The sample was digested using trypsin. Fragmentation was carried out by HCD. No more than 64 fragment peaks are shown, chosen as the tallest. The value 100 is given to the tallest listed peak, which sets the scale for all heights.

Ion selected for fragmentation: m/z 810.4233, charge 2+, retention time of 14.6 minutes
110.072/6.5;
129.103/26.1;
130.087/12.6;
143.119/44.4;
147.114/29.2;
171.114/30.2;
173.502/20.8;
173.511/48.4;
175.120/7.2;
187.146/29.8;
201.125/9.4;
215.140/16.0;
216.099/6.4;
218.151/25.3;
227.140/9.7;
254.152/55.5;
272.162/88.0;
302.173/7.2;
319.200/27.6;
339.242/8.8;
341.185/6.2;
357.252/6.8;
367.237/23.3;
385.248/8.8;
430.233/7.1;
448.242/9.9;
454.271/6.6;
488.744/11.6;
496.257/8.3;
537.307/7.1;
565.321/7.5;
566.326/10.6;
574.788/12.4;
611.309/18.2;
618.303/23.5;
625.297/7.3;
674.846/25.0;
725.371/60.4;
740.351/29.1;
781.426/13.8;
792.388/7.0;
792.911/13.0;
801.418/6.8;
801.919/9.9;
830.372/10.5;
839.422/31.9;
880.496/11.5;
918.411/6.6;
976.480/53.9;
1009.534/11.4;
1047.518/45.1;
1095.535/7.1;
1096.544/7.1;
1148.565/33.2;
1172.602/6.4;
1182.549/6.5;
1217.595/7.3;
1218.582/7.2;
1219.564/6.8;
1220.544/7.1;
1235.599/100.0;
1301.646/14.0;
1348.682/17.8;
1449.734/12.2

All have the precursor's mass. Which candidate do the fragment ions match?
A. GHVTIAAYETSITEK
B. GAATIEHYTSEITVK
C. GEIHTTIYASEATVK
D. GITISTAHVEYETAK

The answer is GITISTAHVEYETAK, option D.

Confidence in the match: 99%
Peak assignments:
y_1	147.114
y_2	218.151
y_3	319.200
y_4	448.242
y_5	611.309
y_6	740.351
y_7	839.422
y_8	976.480
y_8^2	488.744
y_9	1047.518
y_10	1148.565
y_10^2	574.788
y_11	1235.599
y_11^2	618.303
y_12	1348.682
y_12^2	674.846
y_13	1449.734
y_13^2	725.371
b_2	171.114
b_3	272.162
b_4	385.248
b_8	781.426
b_9	880.496
b_10	1009.534
b_11	1172.602
b_12	1301.646
y_1-H2O	129.103
y_1-NH3	130.087
y_2-NH3	201.125
y_3-NH3	302.173
y_4-H2O	430.233
y_11-H2O	1217.595
y_11-NH3	1218.582
b_3-H2O	254.152
b_4-H2O	367.237
b_5-H2O	454.271
a_2	143.119
a_4	357.252
prec-H2O^2	801.418
internal IT-CO	187.146
internal IT	215.140
imm(H)	110.072
prec-H2O^2 13C	801.919